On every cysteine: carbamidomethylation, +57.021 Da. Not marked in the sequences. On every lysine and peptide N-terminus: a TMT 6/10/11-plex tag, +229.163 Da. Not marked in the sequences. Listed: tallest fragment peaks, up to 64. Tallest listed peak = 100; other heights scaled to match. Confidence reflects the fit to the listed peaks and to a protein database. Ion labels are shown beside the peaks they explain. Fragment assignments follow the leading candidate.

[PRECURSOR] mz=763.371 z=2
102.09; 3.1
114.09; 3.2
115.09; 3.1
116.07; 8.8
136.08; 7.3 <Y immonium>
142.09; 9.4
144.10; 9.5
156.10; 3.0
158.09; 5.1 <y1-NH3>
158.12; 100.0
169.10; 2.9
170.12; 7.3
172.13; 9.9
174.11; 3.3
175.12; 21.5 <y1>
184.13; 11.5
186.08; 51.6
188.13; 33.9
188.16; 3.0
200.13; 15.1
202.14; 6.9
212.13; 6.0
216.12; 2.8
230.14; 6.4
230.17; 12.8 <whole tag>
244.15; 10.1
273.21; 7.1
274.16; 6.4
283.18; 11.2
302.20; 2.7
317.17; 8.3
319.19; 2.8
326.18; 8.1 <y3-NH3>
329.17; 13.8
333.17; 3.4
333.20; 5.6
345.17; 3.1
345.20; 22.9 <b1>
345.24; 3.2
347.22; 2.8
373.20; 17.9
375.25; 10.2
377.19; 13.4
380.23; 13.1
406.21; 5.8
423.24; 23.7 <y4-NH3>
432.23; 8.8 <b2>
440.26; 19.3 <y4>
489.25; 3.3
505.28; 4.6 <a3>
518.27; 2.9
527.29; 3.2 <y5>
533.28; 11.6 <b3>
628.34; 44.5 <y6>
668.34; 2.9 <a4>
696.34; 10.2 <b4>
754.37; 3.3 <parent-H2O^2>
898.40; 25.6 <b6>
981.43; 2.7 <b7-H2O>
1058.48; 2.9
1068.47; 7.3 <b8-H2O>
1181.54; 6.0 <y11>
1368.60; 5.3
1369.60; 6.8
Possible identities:
- DSTYSDTSPPAR: 99%
PTMs: only the fixed ones
Formula: C61[13C]4H101N16[15N]O25
Theoretical neutral mass: 1524.7259 Da
Cleavages seen: 8 of 11
Species: Mus musculus

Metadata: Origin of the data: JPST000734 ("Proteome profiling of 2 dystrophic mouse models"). Source species: Mus musculus. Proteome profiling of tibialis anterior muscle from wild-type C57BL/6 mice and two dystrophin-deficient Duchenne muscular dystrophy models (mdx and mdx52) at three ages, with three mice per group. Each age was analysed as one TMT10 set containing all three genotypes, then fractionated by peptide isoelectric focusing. Cleavage enzyme: trypsin. Run on Q Exactive, fragmented with HCD.